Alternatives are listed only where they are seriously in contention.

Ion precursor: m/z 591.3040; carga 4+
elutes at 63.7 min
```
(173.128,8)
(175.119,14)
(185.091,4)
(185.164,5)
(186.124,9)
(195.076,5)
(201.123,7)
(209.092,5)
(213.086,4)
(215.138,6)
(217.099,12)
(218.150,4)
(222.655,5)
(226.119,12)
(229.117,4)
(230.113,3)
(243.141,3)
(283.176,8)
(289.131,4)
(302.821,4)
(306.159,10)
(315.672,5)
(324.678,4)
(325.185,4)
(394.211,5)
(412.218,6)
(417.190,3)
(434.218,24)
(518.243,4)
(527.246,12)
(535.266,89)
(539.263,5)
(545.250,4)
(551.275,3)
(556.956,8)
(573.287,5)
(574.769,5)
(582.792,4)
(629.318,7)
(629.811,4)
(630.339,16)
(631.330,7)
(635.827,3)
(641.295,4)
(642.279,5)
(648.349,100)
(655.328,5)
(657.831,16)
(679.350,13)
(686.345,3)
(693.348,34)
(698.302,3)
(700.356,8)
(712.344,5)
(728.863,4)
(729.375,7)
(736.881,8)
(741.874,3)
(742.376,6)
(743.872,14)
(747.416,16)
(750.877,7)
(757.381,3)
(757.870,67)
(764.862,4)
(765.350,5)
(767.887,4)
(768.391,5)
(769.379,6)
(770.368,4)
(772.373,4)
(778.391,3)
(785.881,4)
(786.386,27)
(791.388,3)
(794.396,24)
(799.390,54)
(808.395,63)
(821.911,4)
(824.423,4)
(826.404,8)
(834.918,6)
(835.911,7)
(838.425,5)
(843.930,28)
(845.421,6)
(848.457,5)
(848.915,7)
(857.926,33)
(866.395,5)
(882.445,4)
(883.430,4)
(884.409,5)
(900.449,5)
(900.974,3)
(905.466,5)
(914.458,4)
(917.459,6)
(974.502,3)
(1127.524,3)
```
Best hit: DNPERRYNVLGAETVLTQMR
Certainty: high, 98%
Bond coverage: 10 of 19 | Source protein: Heterogeneous nuclear ribonucleoprotein U-like protein 2 (Hnrnpul2, Q00PI9) | Taxon: Mus musculus | Stretches of unproven order: D1-L10
Fragment assignments:
mz,ion
173.128,internal TV-28
175.119,y1
201.123,internal TV
215.138,internal LT
230.113,internal TQ
289.131,y2-17
306.159,y2
315.672,y5-18^2+
324.678,y5^2+
417.190,y3-17
434.218,y3
518.243,y4-17
535.266,y4
539.263,b14^3+
629.318,b10^2+
630.339,y5-18
631.330,y5-17
648.349,y5
657.831,b11^2+
686.345,b18^3+
693.348,b12^2+
747.416,y6
757.870,b13^2+
799.390,b14-18^2+
808.395,b14^2+
848.457,y7
848.915,b15-18^2+
857.926,b15^2+
905.466,b16-18^2+
914.458,b16^2+
1127.524,b9-17

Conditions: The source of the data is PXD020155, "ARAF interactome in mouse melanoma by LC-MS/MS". Species sampled: Mus musculus. The digest was prepared with trypsin. Spectra were recorded on Q Exactive HF-X using HCD fragmentation.